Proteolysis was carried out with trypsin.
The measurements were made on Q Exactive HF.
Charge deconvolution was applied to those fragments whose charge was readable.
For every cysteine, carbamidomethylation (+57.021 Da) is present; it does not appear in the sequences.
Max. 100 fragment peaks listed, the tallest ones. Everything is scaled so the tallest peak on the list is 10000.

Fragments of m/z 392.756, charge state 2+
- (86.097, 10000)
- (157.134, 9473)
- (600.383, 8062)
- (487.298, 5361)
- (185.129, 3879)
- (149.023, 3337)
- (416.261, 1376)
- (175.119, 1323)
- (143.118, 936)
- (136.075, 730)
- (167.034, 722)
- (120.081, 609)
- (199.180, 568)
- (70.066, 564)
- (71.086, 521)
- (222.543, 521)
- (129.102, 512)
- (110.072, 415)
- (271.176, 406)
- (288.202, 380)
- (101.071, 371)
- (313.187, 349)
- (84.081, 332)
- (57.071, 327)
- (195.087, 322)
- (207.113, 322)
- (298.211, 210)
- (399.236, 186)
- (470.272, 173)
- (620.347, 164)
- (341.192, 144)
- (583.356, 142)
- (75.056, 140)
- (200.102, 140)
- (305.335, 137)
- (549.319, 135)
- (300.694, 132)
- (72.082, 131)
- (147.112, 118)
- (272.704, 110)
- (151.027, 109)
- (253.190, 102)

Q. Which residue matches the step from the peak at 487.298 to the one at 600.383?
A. With a residue mass of 113.084, leucine or isoleucine (L/I) matches the gap of 113.085.

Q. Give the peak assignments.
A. imm L/I (86.097); a2 (157.134); y5 (600.383); y4 (487.298); b2 (185.129); y3 (416.261); y1 (175.119); y2-NH3 (271.176); y2 (288.202); imm Q (101.071); int. LAQ (313.187); b3 (298.211); y3-NH3 (399.236); y4-NH3 (470.272); y5-NH3 (583.356); int. AQ (200.102); y5++ (300.694)

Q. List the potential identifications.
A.
1) ALLAQLR: high

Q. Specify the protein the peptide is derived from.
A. Methylglutaconyl-CoA hydratase (BJF96_g4954, A0A2J8ER99), residues 63 to 69.

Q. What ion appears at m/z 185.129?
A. m/z 185.129: b2, the first 2 residues (AL), charge 1+.

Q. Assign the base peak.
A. m/z: 86.097 | Ion: imm L/I | Description: the immonium ion of leucine or isoleucine